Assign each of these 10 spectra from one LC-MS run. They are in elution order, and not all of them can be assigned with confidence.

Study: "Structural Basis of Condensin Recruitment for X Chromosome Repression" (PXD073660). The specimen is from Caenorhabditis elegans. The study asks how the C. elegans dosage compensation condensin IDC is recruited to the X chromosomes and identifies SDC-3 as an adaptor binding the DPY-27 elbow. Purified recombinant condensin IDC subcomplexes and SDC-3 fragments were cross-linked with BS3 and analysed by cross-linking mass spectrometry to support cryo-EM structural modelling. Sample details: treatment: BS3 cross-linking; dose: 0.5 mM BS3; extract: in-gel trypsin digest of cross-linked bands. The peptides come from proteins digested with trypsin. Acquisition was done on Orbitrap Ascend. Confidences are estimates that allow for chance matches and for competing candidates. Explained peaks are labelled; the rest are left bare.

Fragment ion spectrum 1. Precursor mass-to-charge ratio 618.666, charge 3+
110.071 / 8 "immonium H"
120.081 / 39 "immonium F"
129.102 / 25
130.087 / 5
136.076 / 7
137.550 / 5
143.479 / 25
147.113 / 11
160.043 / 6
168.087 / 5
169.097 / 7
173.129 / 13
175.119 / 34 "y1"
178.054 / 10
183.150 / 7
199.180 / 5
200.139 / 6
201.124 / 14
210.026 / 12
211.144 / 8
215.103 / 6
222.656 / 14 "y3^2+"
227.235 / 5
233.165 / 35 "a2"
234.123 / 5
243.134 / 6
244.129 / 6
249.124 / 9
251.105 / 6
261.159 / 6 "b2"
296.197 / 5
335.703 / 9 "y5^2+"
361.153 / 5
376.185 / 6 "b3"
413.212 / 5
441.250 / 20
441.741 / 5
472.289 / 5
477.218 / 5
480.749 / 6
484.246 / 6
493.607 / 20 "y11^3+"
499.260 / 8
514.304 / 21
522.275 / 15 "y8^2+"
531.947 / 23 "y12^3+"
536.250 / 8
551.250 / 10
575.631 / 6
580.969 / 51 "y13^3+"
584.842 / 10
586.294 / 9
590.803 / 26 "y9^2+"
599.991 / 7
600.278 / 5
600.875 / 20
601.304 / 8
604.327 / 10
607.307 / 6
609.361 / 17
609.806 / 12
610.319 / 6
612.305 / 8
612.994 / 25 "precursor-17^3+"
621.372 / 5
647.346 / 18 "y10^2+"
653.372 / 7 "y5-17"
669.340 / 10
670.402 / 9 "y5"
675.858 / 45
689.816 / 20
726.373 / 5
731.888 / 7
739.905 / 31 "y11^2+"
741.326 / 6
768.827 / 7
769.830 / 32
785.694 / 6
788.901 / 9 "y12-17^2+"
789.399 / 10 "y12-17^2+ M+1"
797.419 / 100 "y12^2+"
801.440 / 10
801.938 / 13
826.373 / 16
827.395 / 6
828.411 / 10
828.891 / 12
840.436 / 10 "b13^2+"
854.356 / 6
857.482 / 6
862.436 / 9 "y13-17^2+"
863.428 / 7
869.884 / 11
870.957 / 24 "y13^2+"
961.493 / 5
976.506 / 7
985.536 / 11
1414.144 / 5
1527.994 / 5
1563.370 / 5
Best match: LFDK(cam)IHC(cam)VNPEIRR - leaning, 70%; anything else - doubtful, 30%

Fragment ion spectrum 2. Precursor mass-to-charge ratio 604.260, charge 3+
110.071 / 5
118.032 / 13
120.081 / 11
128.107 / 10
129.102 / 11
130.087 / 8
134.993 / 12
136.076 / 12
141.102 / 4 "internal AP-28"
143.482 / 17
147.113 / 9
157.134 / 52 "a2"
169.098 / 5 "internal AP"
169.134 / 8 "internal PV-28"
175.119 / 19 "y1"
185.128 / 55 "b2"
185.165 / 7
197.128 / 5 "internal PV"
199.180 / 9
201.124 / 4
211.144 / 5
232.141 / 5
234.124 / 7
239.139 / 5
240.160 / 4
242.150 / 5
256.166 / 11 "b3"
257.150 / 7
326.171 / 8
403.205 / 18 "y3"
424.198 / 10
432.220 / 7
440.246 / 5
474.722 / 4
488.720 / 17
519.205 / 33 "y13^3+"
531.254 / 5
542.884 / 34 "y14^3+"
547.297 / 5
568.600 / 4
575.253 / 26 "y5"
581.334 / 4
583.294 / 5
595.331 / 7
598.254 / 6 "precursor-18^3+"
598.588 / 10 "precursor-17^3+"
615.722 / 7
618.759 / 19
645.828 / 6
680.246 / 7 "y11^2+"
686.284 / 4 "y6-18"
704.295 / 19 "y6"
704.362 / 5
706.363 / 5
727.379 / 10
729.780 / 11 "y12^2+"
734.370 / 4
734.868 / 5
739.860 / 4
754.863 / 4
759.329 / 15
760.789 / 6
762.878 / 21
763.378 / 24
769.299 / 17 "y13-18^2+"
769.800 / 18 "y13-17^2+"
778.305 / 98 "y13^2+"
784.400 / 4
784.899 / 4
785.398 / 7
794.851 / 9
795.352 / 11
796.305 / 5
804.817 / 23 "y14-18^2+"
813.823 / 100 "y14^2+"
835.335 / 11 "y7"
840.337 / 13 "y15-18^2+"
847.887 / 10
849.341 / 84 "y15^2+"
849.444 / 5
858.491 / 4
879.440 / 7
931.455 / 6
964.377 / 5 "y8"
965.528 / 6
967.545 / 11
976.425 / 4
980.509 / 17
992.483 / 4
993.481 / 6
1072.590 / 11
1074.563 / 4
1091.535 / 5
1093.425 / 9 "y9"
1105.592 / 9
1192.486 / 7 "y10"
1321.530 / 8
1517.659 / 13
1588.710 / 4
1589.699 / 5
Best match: LAAPVEVEEMEGDNNR plus a potassium ion in place of a proton (+37.956 Da), site not determined - fairly confident, 90%

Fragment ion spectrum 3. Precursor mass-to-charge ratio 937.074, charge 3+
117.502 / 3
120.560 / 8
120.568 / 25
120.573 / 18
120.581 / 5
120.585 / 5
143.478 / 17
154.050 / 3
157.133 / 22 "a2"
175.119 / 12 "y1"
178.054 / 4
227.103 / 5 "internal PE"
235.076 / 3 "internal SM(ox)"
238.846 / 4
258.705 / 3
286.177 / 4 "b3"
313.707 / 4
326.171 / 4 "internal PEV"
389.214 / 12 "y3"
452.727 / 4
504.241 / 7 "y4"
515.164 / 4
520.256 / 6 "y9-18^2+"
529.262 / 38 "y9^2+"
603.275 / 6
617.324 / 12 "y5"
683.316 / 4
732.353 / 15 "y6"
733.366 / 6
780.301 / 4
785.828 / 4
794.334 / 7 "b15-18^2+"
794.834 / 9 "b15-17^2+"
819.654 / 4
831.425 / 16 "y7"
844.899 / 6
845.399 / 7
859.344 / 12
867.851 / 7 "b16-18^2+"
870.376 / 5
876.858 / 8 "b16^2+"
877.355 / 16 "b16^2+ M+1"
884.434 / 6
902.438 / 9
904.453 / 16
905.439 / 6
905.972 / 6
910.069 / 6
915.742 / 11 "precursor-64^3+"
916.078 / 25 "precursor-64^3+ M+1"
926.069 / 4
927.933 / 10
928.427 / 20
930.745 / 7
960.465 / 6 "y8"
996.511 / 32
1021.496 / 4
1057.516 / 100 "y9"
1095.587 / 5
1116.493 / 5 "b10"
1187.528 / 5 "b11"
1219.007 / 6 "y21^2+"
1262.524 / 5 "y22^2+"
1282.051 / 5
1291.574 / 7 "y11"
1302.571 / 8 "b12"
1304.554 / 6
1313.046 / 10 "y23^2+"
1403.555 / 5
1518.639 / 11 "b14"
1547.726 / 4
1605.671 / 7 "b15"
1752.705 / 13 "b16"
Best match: ALTSDDD(-h2o)RPYADTDSM(ox)PEVDLDVDR - doubtful, 25%; ALTSD(-h2o)DDRPYADTDSM(ox)PEVDLDVDR - doubtful, 25%; ALTSDD(-h2o)DRPYADTDSM(ox)PEVDLDVDR - doubtful, 25%; anything else - doubtful, 25%
These differ only in where the modification sits.

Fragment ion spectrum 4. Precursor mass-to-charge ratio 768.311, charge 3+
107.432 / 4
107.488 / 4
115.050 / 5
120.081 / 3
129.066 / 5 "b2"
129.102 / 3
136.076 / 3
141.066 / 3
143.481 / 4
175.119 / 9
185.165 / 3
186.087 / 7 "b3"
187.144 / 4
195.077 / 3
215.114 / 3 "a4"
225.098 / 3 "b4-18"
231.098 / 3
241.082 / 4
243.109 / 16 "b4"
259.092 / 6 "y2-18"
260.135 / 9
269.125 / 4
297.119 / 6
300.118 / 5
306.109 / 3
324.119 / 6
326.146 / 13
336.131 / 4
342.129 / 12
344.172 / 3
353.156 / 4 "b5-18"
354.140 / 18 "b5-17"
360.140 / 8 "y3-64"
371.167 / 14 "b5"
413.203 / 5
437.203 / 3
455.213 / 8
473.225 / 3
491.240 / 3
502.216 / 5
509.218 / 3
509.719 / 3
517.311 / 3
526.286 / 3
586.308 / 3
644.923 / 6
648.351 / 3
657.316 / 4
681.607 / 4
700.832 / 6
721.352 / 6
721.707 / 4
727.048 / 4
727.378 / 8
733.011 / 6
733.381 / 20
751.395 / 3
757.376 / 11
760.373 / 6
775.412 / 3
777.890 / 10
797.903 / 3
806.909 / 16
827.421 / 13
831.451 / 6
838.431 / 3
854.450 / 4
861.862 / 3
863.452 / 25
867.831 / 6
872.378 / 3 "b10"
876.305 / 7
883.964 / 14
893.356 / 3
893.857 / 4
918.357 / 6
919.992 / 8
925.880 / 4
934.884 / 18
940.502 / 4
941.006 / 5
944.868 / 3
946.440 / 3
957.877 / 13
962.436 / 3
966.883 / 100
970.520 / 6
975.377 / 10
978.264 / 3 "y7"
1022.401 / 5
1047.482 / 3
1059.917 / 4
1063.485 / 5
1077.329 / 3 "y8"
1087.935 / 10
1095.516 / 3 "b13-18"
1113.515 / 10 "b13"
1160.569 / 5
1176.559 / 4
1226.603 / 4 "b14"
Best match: GAGGQPTTSDLGAIVEEEEM(ox)EE with a calcium ion in place of two protons (+37.947 Da); the site is not settled - tentative, 40%; anything else - tentative, 60%

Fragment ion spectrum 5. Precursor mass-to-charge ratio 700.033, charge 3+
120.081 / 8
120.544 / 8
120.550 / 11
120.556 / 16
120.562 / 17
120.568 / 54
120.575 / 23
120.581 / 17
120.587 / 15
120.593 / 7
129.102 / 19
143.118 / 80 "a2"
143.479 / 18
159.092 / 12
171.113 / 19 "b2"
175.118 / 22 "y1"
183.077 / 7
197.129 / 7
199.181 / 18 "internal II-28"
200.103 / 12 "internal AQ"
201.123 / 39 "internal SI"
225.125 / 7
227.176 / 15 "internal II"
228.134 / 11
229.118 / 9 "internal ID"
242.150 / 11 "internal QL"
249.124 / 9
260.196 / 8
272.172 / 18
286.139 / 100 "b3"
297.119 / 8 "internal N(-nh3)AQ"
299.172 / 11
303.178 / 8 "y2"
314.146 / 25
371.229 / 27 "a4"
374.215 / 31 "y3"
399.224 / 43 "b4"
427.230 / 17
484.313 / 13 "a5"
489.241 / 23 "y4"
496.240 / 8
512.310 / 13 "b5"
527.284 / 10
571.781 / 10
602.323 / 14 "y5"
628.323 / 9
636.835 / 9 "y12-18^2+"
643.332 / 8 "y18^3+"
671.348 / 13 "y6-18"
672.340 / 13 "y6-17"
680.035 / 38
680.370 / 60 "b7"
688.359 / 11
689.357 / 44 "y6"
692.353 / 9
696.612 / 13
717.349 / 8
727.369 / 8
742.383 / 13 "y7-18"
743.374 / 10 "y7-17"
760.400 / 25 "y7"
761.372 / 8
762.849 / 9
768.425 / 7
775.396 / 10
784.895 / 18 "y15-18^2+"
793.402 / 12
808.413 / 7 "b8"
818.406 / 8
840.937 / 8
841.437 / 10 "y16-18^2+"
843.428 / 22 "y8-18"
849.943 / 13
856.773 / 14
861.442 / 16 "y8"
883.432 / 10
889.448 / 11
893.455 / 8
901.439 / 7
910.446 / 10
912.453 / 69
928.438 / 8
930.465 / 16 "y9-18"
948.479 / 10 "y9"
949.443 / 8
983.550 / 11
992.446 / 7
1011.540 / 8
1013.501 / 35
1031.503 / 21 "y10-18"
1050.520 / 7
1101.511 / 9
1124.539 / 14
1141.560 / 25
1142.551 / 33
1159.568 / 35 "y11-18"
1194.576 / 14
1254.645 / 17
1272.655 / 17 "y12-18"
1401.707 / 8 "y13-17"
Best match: GIDIIN(-nh3)AQLQTSTASIDAQR - tentative, 60%; GIDIINAQ(-nh3)LQTSTASIDAQR - doubtful, 10%; anything else - doubtful, 30%
These differ only in where the modification sits.

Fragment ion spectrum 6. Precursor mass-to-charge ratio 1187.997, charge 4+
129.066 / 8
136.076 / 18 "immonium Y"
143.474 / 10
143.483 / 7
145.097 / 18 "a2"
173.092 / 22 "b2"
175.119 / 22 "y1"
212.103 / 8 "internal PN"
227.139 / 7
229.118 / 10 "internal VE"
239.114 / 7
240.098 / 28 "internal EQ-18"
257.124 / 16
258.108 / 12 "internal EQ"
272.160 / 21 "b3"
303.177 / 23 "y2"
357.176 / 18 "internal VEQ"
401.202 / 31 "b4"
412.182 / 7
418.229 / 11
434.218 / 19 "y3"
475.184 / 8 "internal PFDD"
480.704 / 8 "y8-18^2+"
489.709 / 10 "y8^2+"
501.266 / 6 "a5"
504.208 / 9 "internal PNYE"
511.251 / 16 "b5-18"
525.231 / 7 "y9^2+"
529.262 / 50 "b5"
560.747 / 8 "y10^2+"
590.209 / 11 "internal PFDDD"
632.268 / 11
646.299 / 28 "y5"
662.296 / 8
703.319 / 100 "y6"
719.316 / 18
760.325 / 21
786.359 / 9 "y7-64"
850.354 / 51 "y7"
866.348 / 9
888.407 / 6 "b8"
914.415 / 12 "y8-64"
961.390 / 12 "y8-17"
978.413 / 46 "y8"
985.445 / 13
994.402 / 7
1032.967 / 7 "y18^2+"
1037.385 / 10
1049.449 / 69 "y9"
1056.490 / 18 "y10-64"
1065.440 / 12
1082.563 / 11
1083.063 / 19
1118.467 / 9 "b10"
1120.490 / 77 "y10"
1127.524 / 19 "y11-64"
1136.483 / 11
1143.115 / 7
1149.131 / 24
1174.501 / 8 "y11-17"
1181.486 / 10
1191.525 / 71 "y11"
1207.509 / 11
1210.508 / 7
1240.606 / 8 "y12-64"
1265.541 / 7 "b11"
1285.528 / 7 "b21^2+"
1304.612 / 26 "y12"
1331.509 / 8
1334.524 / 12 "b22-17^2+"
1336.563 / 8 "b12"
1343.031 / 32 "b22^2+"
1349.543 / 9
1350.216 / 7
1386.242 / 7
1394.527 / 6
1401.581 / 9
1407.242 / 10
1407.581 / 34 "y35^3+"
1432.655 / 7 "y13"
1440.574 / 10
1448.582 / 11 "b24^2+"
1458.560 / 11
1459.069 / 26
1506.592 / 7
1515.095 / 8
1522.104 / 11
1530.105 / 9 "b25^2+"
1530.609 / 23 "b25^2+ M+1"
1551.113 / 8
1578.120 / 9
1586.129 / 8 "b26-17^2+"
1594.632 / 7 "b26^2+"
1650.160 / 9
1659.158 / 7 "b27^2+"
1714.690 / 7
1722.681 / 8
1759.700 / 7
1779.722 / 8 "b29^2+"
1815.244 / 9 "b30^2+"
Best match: TAVEQPFDDDFANDYYDEDRYDPNYEQ(deam)QLAAAQM(ox)GPDMQR - tentative, 50%; TAVEQPFDDDFANDYYDEDRYDPN(deam)YEQQLAAAQM(ox)GPDMQR - doubtful, 15%; TAVEQPFDDDFANDYYDEDRYDPNYEQQLAAAQM(ox)GPDMQR isolated at M+1 - doubtful, 15%; TAVEQPFDDDFANDYYDEDRYDPNYEQQ(deam)LAAAQM(ox)GPDMQR - doubtful, 5%

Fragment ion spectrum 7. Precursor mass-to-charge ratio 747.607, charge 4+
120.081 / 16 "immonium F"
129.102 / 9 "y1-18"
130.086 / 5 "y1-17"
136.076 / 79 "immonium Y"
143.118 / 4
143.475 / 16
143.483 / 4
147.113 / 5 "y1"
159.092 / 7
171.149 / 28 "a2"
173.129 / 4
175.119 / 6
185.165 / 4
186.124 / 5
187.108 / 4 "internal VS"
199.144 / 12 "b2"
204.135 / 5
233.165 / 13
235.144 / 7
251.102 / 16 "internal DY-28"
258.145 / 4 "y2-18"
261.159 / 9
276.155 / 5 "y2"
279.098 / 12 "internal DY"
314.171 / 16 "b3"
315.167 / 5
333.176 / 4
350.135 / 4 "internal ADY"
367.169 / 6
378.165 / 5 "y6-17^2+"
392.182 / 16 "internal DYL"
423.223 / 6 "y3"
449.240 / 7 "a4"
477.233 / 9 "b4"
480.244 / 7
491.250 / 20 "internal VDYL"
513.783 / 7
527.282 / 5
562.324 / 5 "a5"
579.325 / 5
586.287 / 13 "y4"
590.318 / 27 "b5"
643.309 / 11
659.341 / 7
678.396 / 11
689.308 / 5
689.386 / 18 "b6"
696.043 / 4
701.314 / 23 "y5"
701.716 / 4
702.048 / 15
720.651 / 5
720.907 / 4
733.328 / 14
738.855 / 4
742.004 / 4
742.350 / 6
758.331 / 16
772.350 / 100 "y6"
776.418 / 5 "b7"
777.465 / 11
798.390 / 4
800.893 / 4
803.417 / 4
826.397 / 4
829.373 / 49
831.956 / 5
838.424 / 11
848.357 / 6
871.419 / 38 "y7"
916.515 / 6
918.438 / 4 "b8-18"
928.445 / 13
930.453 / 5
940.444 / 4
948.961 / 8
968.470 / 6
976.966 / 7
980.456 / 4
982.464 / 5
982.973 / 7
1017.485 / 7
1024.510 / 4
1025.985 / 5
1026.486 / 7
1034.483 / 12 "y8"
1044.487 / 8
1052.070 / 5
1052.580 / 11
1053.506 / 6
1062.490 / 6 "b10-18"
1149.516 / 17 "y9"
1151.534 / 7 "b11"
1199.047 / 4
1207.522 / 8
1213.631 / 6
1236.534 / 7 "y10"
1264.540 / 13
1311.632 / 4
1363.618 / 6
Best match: VVDYLVSC(cam)SGALK(cm)DSVSDYVADYFEK - doubtful, 35%; anything else - leaning, 65%

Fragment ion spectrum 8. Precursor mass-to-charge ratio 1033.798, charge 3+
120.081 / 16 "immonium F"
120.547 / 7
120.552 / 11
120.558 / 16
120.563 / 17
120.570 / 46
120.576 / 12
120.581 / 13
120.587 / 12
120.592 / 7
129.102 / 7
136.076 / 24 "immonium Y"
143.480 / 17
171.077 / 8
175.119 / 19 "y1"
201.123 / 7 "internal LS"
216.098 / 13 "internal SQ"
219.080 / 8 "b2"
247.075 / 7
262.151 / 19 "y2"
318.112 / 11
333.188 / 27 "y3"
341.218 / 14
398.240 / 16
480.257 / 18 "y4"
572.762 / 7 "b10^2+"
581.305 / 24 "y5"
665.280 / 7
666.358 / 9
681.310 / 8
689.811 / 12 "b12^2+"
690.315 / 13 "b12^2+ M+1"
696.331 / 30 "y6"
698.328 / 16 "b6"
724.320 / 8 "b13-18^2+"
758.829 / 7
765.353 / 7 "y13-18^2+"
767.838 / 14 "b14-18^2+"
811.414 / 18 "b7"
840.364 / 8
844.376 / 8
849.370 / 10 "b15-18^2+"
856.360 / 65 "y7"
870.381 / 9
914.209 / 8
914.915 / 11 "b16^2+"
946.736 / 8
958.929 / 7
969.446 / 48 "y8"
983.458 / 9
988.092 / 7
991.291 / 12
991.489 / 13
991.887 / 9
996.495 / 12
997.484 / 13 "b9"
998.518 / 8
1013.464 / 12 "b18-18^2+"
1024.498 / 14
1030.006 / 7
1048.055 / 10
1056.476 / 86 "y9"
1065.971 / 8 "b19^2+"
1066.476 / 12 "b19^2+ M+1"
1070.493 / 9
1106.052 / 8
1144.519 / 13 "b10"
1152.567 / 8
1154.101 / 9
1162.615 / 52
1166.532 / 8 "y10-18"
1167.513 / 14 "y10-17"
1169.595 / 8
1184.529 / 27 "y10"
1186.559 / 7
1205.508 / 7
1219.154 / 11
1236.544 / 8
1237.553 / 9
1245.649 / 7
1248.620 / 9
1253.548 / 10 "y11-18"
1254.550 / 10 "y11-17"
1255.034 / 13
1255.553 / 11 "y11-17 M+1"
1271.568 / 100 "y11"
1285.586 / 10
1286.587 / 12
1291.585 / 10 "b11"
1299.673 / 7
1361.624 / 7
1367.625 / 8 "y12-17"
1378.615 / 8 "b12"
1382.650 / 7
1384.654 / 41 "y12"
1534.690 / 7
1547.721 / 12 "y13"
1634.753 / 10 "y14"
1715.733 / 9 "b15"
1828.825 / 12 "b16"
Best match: MSTLH(cam)ALADM(ox)FSSSYLSQSLC(cam)DTFASR - leaning, 70%; anything else - doubtful, 30%

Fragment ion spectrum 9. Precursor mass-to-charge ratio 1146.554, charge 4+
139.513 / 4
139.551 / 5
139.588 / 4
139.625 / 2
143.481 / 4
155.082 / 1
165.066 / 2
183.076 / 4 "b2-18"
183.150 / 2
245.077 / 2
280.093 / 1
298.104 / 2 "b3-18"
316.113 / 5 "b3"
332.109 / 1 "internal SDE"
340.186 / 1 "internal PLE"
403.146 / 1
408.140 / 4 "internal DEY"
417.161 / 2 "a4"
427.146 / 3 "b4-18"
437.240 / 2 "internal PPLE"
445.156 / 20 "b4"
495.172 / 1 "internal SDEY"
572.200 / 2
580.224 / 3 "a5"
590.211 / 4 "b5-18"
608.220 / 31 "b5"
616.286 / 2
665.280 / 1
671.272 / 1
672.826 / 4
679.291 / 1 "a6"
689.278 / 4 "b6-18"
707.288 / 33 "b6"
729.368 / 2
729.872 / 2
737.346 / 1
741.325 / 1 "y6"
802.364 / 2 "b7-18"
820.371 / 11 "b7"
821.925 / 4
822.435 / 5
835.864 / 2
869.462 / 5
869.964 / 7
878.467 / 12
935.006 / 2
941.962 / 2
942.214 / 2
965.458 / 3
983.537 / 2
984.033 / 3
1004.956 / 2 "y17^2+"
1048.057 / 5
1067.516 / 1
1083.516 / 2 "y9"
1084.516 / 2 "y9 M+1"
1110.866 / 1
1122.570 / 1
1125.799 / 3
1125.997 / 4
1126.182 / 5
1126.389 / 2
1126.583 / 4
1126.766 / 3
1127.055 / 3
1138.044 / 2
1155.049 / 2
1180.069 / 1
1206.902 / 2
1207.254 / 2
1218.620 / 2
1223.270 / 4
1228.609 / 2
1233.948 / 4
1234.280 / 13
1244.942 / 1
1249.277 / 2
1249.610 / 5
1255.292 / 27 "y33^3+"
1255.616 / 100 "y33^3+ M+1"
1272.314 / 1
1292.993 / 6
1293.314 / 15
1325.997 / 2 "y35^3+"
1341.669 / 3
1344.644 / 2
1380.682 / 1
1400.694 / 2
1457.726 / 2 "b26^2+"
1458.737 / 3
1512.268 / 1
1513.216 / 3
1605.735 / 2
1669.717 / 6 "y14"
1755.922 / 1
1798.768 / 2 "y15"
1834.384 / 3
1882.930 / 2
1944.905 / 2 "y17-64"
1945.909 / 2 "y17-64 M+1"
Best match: (ac)-ASDEYVLPPLEANDLDEHLIGKLPIEPNEMDQTLANM(ox)FDK - doubtful, 35%; anything else - leaning, 65%

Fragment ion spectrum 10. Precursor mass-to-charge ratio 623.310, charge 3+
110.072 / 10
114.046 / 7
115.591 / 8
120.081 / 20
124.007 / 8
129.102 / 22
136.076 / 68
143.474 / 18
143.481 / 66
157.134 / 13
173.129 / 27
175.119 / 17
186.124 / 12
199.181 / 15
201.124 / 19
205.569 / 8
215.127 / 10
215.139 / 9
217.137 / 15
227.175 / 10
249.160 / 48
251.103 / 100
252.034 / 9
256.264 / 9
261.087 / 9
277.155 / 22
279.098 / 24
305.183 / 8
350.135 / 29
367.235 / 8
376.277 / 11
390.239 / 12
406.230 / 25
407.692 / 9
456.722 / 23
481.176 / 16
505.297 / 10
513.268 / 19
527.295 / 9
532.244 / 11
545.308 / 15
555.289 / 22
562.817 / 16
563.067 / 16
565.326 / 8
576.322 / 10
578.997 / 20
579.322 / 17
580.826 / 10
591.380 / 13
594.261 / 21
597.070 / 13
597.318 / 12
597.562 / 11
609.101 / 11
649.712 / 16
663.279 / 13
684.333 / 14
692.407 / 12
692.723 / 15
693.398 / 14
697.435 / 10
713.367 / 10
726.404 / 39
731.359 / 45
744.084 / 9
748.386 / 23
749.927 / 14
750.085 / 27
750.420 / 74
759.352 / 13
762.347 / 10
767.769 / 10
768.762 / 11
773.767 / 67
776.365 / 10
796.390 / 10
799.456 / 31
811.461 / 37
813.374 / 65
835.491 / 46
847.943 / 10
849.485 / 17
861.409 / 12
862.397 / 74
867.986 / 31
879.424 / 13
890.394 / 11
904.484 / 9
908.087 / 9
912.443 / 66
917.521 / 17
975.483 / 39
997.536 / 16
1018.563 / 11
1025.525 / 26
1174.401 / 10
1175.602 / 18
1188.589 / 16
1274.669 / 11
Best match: unknown